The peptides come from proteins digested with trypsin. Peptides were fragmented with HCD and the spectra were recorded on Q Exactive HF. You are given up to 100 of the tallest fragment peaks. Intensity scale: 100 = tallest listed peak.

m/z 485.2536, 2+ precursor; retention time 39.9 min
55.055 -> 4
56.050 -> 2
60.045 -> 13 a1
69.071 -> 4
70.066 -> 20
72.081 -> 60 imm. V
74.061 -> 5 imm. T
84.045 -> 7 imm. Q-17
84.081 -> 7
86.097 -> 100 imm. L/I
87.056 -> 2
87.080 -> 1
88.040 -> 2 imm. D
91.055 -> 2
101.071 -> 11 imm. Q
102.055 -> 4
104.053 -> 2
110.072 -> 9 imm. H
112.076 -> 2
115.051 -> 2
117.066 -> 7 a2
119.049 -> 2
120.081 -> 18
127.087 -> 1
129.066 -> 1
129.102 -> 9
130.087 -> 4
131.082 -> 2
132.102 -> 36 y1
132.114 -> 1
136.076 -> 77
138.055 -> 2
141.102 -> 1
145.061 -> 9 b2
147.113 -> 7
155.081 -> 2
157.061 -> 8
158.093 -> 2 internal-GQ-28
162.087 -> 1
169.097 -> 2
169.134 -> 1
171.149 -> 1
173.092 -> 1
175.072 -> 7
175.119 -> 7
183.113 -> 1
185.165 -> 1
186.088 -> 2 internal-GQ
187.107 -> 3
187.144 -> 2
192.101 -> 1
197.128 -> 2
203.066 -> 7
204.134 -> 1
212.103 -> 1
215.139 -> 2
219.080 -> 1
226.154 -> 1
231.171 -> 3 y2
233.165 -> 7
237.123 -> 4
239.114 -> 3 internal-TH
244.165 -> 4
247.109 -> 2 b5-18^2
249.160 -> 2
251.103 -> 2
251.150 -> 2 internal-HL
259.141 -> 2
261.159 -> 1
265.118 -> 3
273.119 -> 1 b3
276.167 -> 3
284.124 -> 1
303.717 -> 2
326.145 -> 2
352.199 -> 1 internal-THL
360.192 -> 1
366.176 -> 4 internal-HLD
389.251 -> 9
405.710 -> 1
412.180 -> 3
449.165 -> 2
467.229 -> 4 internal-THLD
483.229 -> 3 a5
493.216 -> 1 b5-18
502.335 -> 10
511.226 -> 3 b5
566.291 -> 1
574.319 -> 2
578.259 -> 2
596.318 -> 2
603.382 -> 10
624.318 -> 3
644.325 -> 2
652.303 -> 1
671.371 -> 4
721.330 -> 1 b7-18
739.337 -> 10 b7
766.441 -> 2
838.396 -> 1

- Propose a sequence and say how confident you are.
  SGQTHLDVI (confidence 99%)

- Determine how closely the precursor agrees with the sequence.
  Error -0.1 ppm vs. calculated m/z 485.2536.

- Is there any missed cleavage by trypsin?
  Missed cleavages: none.

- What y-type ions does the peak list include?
  y1 and y2.